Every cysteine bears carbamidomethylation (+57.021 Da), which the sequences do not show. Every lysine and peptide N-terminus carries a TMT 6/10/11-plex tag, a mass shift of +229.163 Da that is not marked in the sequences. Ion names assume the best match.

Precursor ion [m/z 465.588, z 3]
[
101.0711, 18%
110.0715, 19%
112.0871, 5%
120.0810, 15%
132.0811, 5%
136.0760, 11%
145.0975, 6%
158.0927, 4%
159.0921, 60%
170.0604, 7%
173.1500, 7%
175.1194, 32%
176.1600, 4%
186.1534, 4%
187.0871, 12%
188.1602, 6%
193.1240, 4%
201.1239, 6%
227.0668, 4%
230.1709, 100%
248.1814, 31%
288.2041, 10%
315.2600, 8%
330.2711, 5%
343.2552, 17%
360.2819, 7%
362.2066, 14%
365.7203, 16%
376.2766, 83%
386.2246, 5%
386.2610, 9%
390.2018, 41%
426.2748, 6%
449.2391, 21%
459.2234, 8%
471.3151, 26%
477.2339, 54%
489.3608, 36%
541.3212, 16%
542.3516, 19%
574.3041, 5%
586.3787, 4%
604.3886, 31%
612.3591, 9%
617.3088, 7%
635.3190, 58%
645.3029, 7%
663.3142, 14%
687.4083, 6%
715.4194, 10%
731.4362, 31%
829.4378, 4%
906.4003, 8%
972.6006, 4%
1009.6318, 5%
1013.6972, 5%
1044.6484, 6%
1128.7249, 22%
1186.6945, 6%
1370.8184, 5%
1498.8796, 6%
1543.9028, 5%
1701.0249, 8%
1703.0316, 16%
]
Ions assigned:
- 376.28: y1
- 489.36: y2
- 604.39: y3
- 390.20: b1
- 477.23: b2
- 663.31: b3
- 906.40: b5
- 586.38: y3-H2O
- 715.42: y4-NH3
- 459.22: b2-H2O
- 645.30: b3-H2O
- 362.21: a1
- 449.24: a2
- 635.32: a3
- 101.07: immonium Q
- 159.09: immonium W
- 230.17: intact tag
Ranking: {"CSWQDLK": "very high"}
Chemical formula: C56[13C]8H101N13[15N]2O17S | Theoretical neutral mass: 1393.7430 Da | Matched intensity: 54% | Bond coverage: 6 of 6 | Measured neutral mass: 1393.742 Da | Residues the ladder does not order: none

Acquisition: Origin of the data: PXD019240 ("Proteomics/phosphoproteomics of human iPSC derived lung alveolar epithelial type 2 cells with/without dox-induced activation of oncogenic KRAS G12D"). Sample organism: Homo sapiens. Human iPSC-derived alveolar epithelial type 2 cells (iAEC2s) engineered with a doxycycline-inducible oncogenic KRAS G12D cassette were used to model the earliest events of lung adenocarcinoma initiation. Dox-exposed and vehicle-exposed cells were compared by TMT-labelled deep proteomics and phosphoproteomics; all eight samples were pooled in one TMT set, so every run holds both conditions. Experimental condition: strain: iPSC line with NKX2-1 GFP and SFTPC tdTomato reporters; material: iPSC-derived alveolar epithelial type 2 cells; genotype: doxycycline-inducible KRAS G12D in AAVS1; extract: whole proteome; tmt mix: doxycycline vs vehicle. Enzyme used for proteolysis: trypsin. Analysis was carried out on Q Exactive HF-X. Fragment peaks have been charge-reduced to 1+ wherever their charge could be determined.